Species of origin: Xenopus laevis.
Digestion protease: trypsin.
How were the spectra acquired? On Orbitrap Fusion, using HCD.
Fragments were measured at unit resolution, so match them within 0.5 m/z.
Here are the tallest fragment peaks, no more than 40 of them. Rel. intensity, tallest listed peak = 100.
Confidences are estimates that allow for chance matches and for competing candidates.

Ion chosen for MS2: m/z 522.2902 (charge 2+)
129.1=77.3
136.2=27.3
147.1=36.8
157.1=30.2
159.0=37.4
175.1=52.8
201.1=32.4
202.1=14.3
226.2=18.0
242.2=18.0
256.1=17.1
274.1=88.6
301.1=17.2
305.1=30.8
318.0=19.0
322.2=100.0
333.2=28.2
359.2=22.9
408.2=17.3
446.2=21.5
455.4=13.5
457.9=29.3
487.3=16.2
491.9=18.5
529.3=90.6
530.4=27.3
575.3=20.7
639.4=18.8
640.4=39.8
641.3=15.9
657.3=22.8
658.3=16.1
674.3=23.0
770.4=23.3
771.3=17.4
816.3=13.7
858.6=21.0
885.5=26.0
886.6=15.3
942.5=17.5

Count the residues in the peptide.
Residues: 10.

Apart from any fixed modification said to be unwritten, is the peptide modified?
Modifications to report: none.

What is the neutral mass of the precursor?
It is 1042.566 Da, since (m/z − 1.00728) × 2 gives that value.

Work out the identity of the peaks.
147.1 [y1], 333.2 [y3], 529.3 [y5], 657.3 [y6], 770.4 [y7], 885.5 [y8], 942.5 [y9], 159.0 [b2], 274.1 [b3], 129.1 [y1-H2O], 639.4 [y6-H2O], 640.4 [y6-NH3], 359.2 [a4], 256.1 [b3-H2O or y5-H2O^2+], 530.4 [y5 iso1], 641.3 [y6-NH3 iso1], 886.6 [y8 iso1]

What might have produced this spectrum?
TGDIQPVSVK
P(correct): 99%